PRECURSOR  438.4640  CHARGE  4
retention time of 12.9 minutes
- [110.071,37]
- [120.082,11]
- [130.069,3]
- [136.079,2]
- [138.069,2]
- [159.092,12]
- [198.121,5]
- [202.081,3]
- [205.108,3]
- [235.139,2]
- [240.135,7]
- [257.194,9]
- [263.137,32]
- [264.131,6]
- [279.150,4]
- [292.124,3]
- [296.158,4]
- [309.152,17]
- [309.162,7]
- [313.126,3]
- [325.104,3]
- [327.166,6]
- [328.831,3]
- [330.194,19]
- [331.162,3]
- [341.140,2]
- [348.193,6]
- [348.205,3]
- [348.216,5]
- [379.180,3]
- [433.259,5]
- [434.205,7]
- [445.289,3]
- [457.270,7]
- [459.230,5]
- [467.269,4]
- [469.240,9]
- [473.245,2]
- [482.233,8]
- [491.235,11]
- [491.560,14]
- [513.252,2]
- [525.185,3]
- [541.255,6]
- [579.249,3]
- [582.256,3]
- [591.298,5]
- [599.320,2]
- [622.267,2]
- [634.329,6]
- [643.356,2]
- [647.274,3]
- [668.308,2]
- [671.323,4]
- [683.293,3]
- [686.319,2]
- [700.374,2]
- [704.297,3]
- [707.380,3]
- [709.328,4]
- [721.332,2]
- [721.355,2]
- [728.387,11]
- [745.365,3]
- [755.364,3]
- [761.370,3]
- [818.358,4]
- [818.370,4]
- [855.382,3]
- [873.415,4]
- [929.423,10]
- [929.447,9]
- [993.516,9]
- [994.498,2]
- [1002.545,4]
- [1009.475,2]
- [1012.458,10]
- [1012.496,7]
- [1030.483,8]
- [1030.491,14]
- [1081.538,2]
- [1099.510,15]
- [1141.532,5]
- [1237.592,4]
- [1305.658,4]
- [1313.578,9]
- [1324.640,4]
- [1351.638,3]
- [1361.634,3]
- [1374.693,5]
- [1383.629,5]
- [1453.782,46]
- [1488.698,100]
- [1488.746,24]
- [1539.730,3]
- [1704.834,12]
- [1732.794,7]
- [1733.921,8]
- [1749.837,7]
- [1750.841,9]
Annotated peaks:
1488.698 → b(13)
110.071 → H immonium
263.137 → y(2)
330.194 → b(3)-H2O
309.152 → y(5)-NH3 2+
1099.510 → b(10)-H2O
159.092 → W immonium
120.082 → F immonium
728.387 → b(6)
1012.458 → b(9)-H2O
469.240 → internal KENP
929.447 → b(8)
1750.841 → precursor
1030.483 → b(9)
434.205 → precursor-NH3 4+
634.329 → y(5)
327.166 → b(5)-H2O 2+
591.298 → internal PIHWG
1374.693 → b(12)
467.269 → b(4)-H2O
671.323 → b(5)
202.081 → internal SN
348.205 → b(3)
704.297 → y(6)-NH3
643.356 → a(5)
700.374 → a(6)
721.355 → y(6)
Proposed sequence: HPIHWGSNTSKENPF, 99%
Theoretical neutral mass: 1749.8223 Da | Precursor mass error: +2.6 ppm | Explained intensity: 47% | Source protein: Cytokine receptor common subunit gamma (IL2RG, P31785) | Location: 242-256 | Taxon: Homo sapiens | Order taken from the database: H1-I3, H4-W5, S7-N8, K11-E12, P14-F15

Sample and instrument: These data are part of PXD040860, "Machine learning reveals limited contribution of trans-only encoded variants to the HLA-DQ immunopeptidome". Organism(s): Homo sapiens. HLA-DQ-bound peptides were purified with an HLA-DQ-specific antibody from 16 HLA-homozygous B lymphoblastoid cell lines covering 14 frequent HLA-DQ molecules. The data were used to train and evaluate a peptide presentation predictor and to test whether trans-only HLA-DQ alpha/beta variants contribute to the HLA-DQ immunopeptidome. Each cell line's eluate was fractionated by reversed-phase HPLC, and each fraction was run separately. Sample conditions: run type: fraction series; strain: IHW09093; material: HLA-homozygous B lymphoblastoid cells; medium: RPMI with 15% fetal bovine serum and sodium pyruvate; extract: HLA-DQ-bound peptides (SPVL3 antibody affinity eluate); fraction: RP-HPLC fraction 20. Digestion: none; peptides measured without protease treatment. The instrument in this experiment was TripleTOF 5600.